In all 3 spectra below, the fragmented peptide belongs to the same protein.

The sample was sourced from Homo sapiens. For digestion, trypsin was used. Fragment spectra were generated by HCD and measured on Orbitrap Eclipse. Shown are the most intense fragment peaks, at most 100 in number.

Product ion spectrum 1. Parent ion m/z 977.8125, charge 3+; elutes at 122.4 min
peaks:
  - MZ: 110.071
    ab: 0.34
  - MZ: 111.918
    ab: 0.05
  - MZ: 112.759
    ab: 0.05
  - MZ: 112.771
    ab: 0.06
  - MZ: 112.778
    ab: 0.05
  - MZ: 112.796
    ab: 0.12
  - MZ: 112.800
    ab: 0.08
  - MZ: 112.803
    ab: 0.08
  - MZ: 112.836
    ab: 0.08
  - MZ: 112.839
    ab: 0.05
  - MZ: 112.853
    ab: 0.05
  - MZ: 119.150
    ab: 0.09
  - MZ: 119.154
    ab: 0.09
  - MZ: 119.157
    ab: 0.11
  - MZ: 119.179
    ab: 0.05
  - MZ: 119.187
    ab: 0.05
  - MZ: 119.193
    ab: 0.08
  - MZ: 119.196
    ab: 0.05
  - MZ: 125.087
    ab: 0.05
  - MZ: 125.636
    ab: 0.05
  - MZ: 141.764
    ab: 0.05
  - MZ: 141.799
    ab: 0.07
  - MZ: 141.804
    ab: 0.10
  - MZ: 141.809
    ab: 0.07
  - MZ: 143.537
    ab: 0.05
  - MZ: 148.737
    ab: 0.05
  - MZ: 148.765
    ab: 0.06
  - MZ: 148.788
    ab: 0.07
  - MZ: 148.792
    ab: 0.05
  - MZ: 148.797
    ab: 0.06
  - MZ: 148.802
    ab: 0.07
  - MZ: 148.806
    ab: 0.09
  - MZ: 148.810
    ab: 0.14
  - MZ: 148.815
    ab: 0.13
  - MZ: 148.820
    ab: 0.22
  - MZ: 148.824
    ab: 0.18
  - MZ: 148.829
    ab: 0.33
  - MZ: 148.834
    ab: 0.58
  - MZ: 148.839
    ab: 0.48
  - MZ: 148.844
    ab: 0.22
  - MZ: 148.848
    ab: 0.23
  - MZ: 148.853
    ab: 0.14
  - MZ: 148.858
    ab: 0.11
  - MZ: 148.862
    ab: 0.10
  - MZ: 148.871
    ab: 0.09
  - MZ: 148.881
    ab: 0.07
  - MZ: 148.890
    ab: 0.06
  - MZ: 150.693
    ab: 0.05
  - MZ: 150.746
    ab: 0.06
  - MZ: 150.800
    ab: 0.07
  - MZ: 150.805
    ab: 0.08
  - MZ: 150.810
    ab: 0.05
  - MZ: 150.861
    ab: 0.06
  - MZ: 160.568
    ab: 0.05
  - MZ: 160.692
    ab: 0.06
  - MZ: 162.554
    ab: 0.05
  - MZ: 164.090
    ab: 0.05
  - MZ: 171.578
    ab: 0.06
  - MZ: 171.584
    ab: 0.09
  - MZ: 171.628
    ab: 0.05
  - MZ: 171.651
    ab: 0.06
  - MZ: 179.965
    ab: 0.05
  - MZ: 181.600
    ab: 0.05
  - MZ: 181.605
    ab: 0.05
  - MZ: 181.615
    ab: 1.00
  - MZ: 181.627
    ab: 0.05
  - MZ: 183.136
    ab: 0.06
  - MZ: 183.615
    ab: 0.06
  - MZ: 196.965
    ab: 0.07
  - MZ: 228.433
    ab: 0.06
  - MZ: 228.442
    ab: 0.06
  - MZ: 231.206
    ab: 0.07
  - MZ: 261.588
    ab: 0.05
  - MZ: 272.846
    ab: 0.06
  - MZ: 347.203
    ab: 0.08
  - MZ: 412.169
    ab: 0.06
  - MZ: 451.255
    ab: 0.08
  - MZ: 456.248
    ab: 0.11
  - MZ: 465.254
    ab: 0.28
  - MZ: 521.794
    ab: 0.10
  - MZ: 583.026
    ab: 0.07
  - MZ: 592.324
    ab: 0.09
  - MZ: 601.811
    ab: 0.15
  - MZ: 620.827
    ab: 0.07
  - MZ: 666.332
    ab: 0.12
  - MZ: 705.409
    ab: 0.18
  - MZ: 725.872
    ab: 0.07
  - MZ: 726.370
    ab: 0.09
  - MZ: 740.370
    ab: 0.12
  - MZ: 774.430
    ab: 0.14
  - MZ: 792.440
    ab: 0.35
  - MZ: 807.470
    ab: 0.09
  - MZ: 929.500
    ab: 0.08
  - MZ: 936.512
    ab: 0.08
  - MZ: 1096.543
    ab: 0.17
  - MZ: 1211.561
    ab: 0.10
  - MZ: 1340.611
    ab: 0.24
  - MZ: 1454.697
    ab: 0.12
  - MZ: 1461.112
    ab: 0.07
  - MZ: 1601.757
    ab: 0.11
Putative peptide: [TMTpro]-ETGLSHLC[Carbamidomethyl]EFIEDC[Carbamidomethyl]EFTVLATR (very strong)
Fragment ions: 347.203 -> y3, 807.470 -> y7, 936.512 -> y8, 1096.543 -> y9, 1211.561 -> y10, 1340.611 -> y11, 592.324 -> b3, 705.409 -> b4, 792.440 -> b5, 929.500 -> b6, 465.254 -> b6^2+, 521.794 -> b7^2+, 601.811 -> b8^2+, 666.332 -> b9^2+, 774.430 -> b5-H2O, 456.248 -> b6-H2O^2+, 110.071 -> immonium H

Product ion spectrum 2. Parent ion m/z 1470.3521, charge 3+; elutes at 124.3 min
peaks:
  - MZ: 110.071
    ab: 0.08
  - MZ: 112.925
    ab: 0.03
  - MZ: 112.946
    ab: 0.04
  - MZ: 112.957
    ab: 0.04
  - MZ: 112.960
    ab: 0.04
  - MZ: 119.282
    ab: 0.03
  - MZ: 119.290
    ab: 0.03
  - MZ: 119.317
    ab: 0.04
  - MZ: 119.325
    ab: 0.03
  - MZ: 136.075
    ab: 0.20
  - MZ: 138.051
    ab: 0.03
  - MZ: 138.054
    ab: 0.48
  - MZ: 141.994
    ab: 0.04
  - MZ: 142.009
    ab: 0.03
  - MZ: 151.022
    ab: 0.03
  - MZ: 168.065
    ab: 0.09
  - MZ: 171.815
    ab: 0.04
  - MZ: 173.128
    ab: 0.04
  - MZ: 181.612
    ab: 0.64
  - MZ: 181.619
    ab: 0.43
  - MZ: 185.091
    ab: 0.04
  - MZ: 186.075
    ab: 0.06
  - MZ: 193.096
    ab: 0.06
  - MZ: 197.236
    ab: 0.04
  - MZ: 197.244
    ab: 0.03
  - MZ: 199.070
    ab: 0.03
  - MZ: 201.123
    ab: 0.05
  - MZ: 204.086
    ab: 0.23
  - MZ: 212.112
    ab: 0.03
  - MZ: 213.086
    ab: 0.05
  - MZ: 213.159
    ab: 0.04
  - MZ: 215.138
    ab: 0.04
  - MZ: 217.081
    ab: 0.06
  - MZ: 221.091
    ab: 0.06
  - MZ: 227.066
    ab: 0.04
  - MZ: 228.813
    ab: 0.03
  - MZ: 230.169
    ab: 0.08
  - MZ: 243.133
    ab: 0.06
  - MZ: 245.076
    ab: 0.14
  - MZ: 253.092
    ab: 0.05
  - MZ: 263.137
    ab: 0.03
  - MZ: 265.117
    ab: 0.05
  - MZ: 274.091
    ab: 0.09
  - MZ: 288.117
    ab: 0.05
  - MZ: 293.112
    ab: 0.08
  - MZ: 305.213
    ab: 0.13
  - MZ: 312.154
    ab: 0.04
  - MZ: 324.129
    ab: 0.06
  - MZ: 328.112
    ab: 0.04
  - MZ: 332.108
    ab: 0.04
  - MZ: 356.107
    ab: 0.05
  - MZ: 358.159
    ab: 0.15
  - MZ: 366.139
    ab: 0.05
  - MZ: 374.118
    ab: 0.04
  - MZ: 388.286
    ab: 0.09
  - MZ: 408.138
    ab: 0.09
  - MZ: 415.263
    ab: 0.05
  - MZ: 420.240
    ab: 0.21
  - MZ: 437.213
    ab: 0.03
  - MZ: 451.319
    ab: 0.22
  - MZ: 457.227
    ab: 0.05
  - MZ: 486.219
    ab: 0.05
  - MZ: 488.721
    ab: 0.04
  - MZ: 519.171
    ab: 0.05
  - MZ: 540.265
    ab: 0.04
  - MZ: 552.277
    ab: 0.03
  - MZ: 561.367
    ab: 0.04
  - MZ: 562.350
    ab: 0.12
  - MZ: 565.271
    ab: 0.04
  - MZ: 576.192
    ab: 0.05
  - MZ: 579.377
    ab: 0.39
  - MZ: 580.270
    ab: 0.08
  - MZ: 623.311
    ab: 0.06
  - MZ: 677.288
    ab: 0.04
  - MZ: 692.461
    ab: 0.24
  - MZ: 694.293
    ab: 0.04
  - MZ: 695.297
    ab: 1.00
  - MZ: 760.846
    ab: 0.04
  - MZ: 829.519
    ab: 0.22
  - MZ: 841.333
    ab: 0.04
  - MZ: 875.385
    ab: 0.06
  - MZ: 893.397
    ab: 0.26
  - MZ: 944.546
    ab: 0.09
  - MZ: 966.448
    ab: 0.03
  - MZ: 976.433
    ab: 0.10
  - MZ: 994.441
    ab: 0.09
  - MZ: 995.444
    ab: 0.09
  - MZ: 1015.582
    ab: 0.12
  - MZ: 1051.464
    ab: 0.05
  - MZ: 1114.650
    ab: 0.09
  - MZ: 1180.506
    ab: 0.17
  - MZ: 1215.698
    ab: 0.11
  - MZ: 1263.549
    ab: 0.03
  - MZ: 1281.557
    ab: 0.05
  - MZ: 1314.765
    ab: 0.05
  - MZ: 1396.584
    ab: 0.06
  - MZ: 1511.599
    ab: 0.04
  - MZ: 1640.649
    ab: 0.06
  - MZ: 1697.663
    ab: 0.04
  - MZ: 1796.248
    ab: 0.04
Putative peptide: [TMTpro]-DC[Carbamidomethyl]DPTTGETDDEGYEDEYVLEDLEVTVADHIQK[TMTpro] (very strong)
Fragment ions: 451.319 -> y1, 579.377 -> y2, 692.461 -> y3, 829.519 -> y4, 415.263 -> y4^2+, 944.546 -> y5, 1015.582 -> y6, 1114.650 -> y7, 1215.698 -> y8, 1314.765 -> y9, 420.240 -> b1, 580.270 -> b2, 695.297 -> b3, 893.397 -> b5, 994.441 -> b6, 1051.464 -> b7, 1180.506 -> b8, 1281.557 -> b9, 1396.584 -> b10, 1511.599 -> b11, 1640.649 -> b12, 1697.663 -> b13, 561.367 -> y2-H2O, 562.350 -> y2-NH3, 677.288 -> b3-H2O, 875.385 -> b5-H2O, 976.433 -> b6-H2O, 1263.549 -> b9-H2O, 552.277 -> a2, 966.448 -> a6, 173.128 -> int VT-CO, 185.091 -> int DP-CO, 193.096 -> int GY-CO, 199.070 -> int TD-H2O, 201.123 -> int VT, 213.086 -> int DP, 213.159 -> int VL, 215.138 -> int LE-CO, 217.081 -> int TD, 221.091 -> int GY, 227.066 -> int DE-H2O, 243.133 -> int LE, 245.076 -> int DE, 253.092 -> int DH, 263.137 -> int YV, 265.117 -> int YE-CO, 288.117 -> int TGE, 293.112 -> int YE, 324.129 -> int ADH, 332.108 -> int TDD, 356.107 -> int EDE-H2O, 358.159 -> int LED, 374.118 -> int EDE, 408.138 -> int YED, 437.213 -> int ADHI, 457.227 -> int VLED, 486.219 -> int PTTGE, 110.071 -> immonium H, 136.075 -> immonium Y, 305.213 -> tag ion, 995.444 -> b6 13C

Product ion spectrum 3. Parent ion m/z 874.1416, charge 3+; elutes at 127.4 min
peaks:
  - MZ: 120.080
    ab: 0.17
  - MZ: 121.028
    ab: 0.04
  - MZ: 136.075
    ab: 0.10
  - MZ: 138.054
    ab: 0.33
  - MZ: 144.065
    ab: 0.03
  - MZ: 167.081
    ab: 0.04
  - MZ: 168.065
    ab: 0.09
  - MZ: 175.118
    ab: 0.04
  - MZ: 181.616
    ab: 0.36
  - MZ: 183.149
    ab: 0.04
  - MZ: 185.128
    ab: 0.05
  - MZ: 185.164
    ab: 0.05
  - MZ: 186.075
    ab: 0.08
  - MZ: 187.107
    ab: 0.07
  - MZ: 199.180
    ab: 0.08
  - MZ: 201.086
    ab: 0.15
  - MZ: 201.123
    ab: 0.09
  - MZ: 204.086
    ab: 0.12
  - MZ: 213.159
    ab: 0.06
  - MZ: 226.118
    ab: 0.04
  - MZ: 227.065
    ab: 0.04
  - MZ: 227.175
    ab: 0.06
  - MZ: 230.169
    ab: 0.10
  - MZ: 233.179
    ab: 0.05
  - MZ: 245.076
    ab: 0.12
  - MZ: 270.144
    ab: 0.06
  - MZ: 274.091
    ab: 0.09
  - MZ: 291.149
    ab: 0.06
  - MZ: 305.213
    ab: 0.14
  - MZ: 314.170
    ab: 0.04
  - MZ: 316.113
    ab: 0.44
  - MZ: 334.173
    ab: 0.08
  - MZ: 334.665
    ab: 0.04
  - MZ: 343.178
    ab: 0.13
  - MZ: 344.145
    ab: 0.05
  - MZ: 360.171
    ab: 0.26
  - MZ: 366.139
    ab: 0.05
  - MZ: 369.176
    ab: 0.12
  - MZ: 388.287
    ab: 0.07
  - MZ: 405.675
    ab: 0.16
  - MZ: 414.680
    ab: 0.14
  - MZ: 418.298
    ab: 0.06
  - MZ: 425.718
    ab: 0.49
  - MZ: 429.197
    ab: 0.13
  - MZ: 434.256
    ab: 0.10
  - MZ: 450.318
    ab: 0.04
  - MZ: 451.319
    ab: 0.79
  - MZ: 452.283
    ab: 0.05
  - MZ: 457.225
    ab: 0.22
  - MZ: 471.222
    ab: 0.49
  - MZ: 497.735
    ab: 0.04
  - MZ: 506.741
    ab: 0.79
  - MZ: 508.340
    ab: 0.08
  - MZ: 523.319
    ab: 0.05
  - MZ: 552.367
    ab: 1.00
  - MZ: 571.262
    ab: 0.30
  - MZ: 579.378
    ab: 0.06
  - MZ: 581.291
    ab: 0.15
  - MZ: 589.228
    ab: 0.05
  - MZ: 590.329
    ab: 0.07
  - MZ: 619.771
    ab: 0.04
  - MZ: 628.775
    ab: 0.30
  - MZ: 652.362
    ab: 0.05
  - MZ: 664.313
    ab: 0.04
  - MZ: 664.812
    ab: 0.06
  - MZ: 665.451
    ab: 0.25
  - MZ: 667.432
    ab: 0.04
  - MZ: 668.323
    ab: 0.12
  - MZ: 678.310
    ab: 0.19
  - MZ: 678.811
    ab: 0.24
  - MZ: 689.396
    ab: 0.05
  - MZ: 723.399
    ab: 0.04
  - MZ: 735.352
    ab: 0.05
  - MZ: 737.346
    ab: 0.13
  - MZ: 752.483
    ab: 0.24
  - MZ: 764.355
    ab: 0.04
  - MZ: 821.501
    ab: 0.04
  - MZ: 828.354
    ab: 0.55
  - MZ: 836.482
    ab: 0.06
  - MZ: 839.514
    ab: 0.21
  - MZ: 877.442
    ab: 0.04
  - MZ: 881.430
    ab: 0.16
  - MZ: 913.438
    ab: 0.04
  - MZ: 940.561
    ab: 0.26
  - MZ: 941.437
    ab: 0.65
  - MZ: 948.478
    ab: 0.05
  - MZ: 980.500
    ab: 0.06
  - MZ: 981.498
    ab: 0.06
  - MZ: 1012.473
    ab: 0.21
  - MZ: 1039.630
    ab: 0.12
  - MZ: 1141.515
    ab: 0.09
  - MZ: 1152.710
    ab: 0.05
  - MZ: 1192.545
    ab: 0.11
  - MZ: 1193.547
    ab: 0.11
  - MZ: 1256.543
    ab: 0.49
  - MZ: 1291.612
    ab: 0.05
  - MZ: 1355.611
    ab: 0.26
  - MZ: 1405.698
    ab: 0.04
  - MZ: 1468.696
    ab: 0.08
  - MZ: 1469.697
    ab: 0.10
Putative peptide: [TMTpro]-EM[Oxidation]SC[Carbamidomethyl]IAEDVIIVTSSLTK[TMTpro] (very strong)
Fragment ions: 451.319 -> y1, 552.367 -> y2, 665.451 -> y3, 752.483 -> y4, 839.514 -> y5, 940.561 -> y6, 1039.630 -> y7, 1152.710 -> y8, 434.256 -> b1, 581.291 -> b2, 668.323 -> b3, 828.354 -> b4, 941.437 -> b5, 1012.473 -> b6, 1141.515 -> b7, 1256.543 -> b8, 1355.611 -> b9, 1468.696 -> b10, 821.501 -> y5-H2O, 764.355 -> b4-CH4SO, 877.442 -> b5-CH4SO, 948.478 -> b6-CH4SO, 1192.545 -> b8-CH4SO, 1291.612 -> b9-CH4SO, 913.438 -> a5, 314.170 -> int IAE, 316.113 -> int AED, 344.145 -> int EDV, 429.197 -> int IAED, 457.225 -> int EDVI, 305.213 -> tag ion, 1193.547 -> b8-CH4SO 13C, 1469.697 -> b10 13C

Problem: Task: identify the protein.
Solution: Coatomer subunit gamma-1 (COPG1, Q9Y678).

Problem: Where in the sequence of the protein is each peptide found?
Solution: EMSCIAEDVIIVTSSLTK (94-111), ETGLSHLCEFIEDCEFTVLATR (433-454), DCDPTTGETDDEGYEDEYVLEDLEVTVADHIQK (734-766).

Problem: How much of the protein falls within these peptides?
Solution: covered=73; length=874 residues; coverage=8%